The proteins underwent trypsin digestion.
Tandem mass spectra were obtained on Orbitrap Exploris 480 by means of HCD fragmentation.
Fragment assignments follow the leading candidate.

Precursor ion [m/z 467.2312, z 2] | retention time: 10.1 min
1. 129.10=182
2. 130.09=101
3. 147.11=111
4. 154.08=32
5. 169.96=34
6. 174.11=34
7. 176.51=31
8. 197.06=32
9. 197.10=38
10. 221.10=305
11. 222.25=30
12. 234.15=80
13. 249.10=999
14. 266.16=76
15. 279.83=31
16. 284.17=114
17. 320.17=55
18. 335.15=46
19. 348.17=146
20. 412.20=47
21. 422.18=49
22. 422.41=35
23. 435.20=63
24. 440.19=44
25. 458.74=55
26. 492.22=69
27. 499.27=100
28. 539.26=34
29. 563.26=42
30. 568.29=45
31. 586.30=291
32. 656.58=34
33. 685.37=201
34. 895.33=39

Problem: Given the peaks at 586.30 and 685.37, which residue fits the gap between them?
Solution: Observed difference: 99.07. Matching residue: valine (V). Residue mass: 99.07.

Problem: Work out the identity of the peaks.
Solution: 129.10 y1-18 | 130.09 y1-17 | 147.11 y1 | 221.10 a2 | 249.10 b2 | 266.16 y2-18 | 284.17 y2 | 320.17 a3 | 348.17 b3 | 435.20 b4 | 492.22 b5 | 499.27 y5 | 563.26 b6 | 568.29 y6-18 | 586.30 y6 | 685.37 y7

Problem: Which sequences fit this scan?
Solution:
1. [-17.0265]-QHVSGASHK (99%)

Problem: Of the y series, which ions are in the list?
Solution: y1, y2, y5, y6 and y7.

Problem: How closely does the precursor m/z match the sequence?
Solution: We calculate m/z 467.2305, so the error is +1.5 ppm.

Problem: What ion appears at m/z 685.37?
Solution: The m/z 685.37 peak is y7, meaning the last 7 residues (VSGASHK), charge 1+.

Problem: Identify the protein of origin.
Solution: Uncharacterized protein LOC113494730 (LOC113494730, A0A7E5VL01), residues 397 to 405.